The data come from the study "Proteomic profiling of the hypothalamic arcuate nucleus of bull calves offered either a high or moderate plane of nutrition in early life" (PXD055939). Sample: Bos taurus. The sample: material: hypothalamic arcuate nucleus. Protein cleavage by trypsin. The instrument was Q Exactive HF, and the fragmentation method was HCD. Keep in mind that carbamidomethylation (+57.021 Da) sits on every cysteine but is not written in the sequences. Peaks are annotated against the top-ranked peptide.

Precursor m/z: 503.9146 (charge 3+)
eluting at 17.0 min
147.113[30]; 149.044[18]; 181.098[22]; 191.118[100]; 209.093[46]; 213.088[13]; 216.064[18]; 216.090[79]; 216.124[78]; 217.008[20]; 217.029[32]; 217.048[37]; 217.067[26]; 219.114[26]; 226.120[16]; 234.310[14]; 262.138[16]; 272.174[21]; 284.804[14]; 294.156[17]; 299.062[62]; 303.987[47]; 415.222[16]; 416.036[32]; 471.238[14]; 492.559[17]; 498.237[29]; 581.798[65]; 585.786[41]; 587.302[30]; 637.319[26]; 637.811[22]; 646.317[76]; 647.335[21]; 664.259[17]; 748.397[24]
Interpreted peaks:
147.11 → y1 +K
748.40 → y7
581.80 → y11^2
646.32 → y12^2 +E
219.11 → b2 +AF
637.32 → y12-18^2
637.81 → y12-17^2
191.12 → a2
498.24 → precursor-17^3
Peptide call: AFEGQTQTGTRGEK
Confidence in the match: 0.90
Modifications: none; Molecular formula: C62H100N20O24; Monoisotopic mass: 1508.7219 Da; Precursor neutral mass: 1508.722 Da; Order taken from the database: A1-F2, G4-Q7, T8-E13